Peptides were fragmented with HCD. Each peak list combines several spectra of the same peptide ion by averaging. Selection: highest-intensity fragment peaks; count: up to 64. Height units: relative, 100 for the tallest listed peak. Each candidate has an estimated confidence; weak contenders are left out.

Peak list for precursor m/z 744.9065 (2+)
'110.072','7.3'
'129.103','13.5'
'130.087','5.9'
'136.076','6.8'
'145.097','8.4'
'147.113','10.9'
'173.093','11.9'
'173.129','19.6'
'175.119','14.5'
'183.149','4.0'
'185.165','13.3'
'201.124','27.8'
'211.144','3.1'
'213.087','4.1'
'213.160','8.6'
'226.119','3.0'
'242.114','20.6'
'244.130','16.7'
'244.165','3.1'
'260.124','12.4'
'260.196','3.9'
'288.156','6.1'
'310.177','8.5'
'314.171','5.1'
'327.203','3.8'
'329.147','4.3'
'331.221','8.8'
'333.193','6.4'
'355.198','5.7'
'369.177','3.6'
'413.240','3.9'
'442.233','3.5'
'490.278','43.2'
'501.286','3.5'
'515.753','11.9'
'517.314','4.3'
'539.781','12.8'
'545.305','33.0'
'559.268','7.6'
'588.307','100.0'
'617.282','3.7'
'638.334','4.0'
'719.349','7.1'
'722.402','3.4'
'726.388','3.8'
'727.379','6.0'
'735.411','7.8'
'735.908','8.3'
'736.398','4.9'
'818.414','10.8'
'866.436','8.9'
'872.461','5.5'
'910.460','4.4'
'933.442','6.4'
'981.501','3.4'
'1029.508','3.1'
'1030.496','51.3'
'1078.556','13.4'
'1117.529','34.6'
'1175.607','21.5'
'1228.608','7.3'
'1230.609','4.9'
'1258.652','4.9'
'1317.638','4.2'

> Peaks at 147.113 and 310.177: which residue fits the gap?
The spacing of 163.064 matches tyrosine (Y), whose residue mass is 163.063.

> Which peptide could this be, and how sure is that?
1. SLLPPAGQTASGVYK | 99%

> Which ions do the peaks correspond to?
y1-H2O	129.103
y1-NH3	130.087
immonium Y	136.076
y1	147.113
a2	173.129
b2	201.124
int PAG	226.119
int TAS-H2O	242.114
int SGV	244.130
int TAS	260.124
y2	310.177
y11²⁺	539.781
y12²⁺	588.307
precursor-H2O²⁺	735.908
precursor-NH3²⁺	736.398
y9	910.460
y10	981.501
y11	1078.556
y12	1175.607

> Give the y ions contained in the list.
y1, y2, y9, y10, y11 and y12.

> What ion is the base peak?
m/z 588.307: y12²⁺, the last 12 residues (PPAGQTASGVYK), charge 2+.

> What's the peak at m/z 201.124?
mz=201.124; ion=b2; description=the first 2 residues (SL), charge 1+

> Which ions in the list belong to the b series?
b2.